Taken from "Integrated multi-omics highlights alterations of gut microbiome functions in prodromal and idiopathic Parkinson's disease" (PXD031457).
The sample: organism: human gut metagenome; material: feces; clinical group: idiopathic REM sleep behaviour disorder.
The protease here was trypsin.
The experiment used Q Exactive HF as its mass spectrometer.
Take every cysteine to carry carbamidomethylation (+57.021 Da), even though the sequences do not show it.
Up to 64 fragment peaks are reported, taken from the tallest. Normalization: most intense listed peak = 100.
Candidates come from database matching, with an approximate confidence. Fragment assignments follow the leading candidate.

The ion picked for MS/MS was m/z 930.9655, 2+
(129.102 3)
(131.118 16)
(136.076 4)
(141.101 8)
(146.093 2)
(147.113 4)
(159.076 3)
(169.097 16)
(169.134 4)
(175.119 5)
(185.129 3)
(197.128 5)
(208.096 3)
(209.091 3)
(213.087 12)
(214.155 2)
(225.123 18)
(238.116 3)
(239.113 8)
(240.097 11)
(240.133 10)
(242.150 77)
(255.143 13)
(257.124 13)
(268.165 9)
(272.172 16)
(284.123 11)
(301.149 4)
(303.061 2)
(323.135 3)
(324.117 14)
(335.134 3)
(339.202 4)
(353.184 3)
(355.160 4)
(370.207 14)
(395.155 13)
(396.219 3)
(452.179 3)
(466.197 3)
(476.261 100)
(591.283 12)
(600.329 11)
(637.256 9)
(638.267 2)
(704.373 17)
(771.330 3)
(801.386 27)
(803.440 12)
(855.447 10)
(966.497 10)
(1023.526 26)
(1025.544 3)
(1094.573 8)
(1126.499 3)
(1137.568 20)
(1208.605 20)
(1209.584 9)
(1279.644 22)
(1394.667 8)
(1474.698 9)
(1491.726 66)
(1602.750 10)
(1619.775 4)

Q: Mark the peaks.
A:
- 175.12: y1
- 272.17: y2
- 476.26: y4
- 591.28: y5
- 704.37: y6
- 803.44: y7
- 966.50: y8
- 1023.53: y9
- 1137.57: y10
- 1208.61: y11
- 1279.64: y12
- 1394.67: y13
- 1491.73: y14
- 1619.78: y15
- 242.15: b2
- 370.21: b3
- 255.14: y2-NH3
- 1474.70: y14-NH3
- 1602.75: y15-NH3
- 801.39: y15-H2O++
- 225.12: b2-NH3
- 353.18: b3-NH3
- 214.16: a2
- 213.09: int(PD)
- 257.12: int(QQ)
- 284.12: int(PDA)
- 335.13: int(NGY)
- 355.16: int(PDAA)
- 136.08: imm(Y)

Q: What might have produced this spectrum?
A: IQQPDAANGYVLDGFPR (confidence 0.99)

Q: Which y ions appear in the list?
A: y1, y2, y4, y5, y6, y7, y8, y9, y10, y11, y12, y13, y14 and y15.

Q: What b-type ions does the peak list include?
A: b2 and b3.